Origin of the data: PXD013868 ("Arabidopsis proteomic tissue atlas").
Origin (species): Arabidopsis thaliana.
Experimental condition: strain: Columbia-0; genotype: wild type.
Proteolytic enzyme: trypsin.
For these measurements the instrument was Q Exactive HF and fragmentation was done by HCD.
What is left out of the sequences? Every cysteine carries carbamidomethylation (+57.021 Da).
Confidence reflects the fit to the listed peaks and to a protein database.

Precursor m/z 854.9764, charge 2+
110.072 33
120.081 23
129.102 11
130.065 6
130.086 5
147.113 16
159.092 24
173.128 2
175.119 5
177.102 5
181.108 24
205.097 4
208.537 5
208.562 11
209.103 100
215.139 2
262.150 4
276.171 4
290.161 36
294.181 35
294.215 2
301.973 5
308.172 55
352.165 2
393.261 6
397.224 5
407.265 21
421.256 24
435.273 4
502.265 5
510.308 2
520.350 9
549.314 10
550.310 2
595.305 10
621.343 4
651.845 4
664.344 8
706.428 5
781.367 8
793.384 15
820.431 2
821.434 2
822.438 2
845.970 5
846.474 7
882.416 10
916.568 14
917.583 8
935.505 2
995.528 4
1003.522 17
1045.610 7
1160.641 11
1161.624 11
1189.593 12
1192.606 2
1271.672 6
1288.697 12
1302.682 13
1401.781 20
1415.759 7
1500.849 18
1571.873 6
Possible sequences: {"HAVIQDEPLWIIFK": "99%"}
Theoretical neutral mass: 1707.9348 Da
Mass error: +2.0 ppm
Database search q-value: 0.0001
Peak labels: 110.072 Imm-H; 120.081 Imm-F; 129.102 y1-H2O+; 130.086 y1-NH3+; 147.113 y1+; 159.092 Imm-W; 181.108 a2+; 209.103 b2+; 276.171 y2-H2O+; 290.161 b3-H2O+; 294.181 y2+; 308.172 b3+; 393.261 a4+; 397.224 internal PLW; 407.265 y3+; 421.256 b4+; 502.265 b9++; 510.308 internal PLWI; 520.350 y4+; 549.314 b5+; 595.305 b10++; 651.845 b11++; 664.344 b6+; 706.428 y5+; 793.384 b7+; 845.970 precursor-H2O++; 846.474 precursor-H2O++ 13C; 916.568 y7+; 1003.522 b9+; 1045.610 y8+; 1160.641 y9+; 1189.593 b10+; 1271.672 y10-NH3+; 1288.697 y10+; 1302.682 b11+; 1401.781 y11+; 1415.759 b12+; 1500.849 y12+; 1571.873 y13+